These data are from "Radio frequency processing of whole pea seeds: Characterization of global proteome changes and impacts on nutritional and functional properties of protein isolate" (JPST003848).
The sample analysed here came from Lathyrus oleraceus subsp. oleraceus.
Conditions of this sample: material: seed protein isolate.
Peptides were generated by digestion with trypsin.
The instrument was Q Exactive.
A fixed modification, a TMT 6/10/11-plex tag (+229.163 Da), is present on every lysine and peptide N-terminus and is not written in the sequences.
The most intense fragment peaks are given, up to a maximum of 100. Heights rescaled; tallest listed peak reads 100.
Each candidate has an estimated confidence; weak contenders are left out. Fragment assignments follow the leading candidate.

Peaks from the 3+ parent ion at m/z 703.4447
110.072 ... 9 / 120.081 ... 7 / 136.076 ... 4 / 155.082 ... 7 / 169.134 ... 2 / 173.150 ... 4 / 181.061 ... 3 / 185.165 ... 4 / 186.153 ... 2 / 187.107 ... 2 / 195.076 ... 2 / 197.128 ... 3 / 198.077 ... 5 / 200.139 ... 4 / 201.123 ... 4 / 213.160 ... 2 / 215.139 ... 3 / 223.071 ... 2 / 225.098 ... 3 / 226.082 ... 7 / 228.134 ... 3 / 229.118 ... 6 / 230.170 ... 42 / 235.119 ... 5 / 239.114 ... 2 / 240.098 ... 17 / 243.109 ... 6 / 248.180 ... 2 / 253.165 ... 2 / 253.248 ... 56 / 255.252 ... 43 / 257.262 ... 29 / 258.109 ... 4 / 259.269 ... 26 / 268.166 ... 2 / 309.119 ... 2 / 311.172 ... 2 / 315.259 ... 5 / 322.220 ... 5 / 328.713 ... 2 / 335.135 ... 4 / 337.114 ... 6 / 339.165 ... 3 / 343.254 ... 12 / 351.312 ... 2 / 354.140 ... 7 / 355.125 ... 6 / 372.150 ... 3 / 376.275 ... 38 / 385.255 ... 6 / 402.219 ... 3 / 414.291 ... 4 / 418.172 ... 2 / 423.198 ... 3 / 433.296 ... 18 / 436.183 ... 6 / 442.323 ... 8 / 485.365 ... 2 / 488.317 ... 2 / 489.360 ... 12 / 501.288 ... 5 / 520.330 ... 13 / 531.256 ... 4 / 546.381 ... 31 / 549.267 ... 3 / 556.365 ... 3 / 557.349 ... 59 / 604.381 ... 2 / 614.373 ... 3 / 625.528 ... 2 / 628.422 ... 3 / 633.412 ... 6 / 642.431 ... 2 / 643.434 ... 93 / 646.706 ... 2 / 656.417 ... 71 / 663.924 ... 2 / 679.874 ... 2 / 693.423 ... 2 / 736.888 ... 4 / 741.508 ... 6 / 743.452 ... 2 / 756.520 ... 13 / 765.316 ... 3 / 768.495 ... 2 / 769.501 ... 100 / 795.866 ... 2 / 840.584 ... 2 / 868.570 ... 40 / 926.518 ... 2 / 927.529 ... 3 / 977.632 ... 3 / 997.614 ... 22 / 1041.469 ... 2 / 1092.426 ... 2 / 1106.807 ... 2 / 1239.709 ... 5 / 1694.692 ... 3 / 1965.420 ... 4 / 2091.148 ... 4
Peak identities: 155.082: PG internal, 185.165: VL-CO internal, 200.139: NI-CO internal, 201.123: VE-CO internal, 213.160: VL internal, 228.134: NI internal, 229.118: VE internal, 230.170: intact tag, 240.098: EQ-H2O internal, 243.109: QN internal, 258.109: EQ internal, 268.166: IPG internal, 315.259: a1, 322.220: y4²⁺, 343.254: b1, 354.140: EQN-H2O internal, 372.150: EQN internal, 376.275: y1, 442.323: b2, 489.360: y2, 546.381: y3, 557.349: b3, 628.422: a4, 643.434: y4, 656.417: b4, 741.508: a5, 756.520: y5, 769.501: b5, 868.570: b6, 997.614: b7, 1239.709: b9
Sequence: IVDVLVEQNIIPGIK
Chance of being right: 99%
Formula: C92[13C]8H172N20[15N]2O26 | Error: +4.8 ppm | Precursor neutral mass: 2107.312 Da | Order not shown by the fragments: Q8-N9